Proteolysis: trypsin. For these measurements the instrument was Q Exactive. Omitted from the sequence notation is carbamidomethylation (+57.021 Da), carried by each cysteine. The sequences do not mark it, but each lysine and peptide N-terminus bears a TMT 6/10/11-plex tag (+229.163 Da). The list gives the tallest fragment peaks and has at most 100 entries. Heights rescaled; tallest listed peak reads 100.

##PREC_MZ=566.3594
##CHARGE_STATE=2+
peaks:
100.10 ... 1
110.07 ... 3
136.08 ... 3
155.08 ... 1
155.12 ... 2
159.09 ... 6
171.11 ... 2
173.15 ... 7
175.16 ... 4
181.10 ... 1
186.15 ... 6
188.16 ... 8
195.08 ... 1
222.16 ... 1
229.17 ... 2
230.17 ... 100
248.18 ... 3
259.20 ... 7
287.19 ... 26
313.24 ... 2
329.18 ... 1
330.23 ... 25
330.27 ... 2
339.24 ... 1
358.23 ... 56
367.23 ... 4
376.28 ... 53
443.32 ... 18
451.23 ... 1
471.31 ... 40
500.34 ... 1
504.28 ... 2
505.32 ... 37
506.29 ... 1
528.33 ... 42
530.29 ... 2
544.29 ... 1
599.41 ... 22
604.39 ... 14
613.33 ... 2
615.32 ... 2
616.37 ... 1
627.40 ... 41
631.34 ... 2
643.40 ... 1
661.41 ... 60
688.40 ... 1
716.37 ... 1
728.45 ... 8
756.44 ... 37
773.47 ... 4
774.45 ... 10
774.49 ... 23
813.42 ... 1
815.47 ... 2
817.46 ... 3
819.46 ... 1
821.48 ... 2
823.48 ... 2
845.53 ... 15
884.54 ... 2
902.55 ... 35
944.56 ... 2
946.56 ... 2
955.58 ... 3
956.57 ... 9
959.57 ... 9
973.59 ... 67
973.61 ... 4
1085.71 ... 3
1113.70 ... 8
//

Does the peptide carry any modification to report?
No, there is none to report.

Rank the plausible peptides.
1. GALGVEK	0.99

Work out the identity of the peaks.
y1 at 376.28, y2 at 505.32, y3 at 604.39, y4 at 661.41, y5 at 774.49, y6 at 845.53, b1 at 287.19, b2 at 358.23, b3 at 471.31, b4 at 528.33, b5 at 627.40, b6 at 756.44, y4-18 at 643.40, a1 at 259.20, a2 at 330.23, a3 at 443.32, a4 at 500.34, a5 at 599.41, a6 at 728.45, int LG at 171.11, tag ion at 230.17

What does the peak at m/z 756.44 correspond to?
The signal at m/z 756.44 corresponds to b6, namely the first 6 residues (GALGVE), charge 1+.

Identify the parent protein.
Penicillin binding protein 1 (pbp1, A0A218M136), residues 195 to 201 (shared; other genes: 13).

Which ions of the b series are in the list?
b1, b2, b3, b4, b5 and b6.

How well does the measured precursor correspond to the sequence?
Calculated m/z 566.3605 implies an error of -2.0 ppm.